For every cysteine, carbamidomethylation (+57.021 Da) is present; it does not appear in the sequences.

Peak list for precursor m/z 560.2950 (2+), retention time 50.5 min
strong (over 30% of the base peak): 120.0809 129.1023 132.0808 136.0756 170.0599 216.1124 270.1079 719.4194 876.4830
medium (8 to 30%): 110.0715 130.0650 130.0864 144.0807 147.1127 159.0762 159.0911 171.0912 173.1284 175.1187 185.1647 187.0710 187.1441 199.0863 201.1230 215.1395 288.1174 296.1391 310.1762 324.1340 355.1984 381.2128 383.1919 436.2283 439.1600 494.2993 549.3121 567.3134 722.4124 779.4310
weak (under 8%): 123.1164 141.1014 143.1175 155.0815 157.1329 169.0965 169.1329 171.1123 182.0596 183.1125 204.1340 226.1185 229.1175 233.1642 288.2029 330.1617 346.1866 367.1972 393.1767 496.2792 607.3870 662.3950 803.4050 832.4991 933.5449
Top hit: no peptide assigned
Neutral mass: 1118.575 Da

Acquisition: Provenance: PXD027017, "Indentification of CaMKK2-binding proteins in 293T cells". The specimen is from Homo sapiens. Sample details: strain: HEK293T; material: cells; genotype: overexpression of Flag-CaMKK2; treatment: pull-down with bait Flag-CaMKK2; extract: anti-Flag immunoprecipitate. Digest: trypsin. The spectra come from Q Exactive, and fragmentation was by HCD.